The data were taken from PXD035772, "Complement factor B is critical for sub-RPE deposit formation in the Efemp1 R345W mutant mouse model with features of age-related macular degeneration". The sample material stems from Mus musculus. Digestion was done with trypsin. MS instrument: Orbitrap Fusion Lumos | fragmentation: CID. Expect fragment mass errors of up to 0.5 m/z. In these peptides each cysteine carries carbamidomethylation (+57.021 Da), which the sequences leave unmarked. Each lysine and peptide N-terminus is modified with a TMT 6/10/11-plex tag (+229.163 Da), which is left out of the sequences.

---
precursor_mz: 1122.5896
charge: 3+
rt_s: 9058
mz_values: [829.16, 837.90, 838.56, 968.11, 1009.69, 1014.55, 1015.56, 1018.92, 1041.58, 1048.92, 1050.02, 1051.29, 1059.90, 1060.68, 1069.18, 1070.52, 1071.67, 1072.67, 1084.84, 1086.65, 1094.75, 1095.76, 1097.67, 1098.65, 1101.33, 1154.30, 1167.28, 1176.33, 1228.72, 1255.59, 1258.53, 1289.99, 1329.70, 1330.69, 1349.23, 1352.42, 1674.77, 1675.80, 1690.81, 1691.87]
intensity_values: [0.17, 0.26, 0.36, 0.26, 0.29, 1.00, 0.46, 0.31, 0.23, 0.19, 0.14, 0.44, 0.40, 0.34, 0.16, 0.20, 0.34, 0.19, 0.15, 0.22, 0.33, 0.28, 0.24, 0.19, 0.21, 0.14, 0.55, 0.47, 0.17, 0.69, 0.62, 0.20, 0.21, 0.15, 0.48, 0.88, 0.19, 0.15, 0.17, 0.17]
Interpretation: IVQTYHVNM[Oxidation]AGTNPYTTITPQEINGK isolated at M+1, 20%; alternatively IVQTYHVNM[Oxidation]AGTN[Deamidated]PYTTITPQEINGK, 10%; alternatively IVQTYHVN[Deamidated]M[Oxidation]AGTNPYTTITPQEINGK, 10%; alternatively IVQTYHVNM[Oxidation]AGTNPYTTITPQEIN[Deamidated]GK, 5%
Observed mass: 3364.747 Da (M+1 peak)
Ion assignments, assuming the first: 1014.55 y(7), 1167.28 b(19)-18^2, 1176.33 b(19)^2, 1015.56 y(7) M+1, 1018.92 b(16)^2, 1009.69 b(16)-18^2, 968.11 b(15)^2, 837.90 b(13)^2, 1097.67 y(8)-18, 1329.70 y(10), 1070.52 b(7), 1098.65 y(8)-18 M+1, 1674.77 b(13), 1691.87 y(13) M+1, 1690.81 y(13), 829.16 b(13)-18^2, 1228.72 y(9), 1069.18 b(17)^2, 1675.80 b(13) M+1, 1330.69 y(10) M+1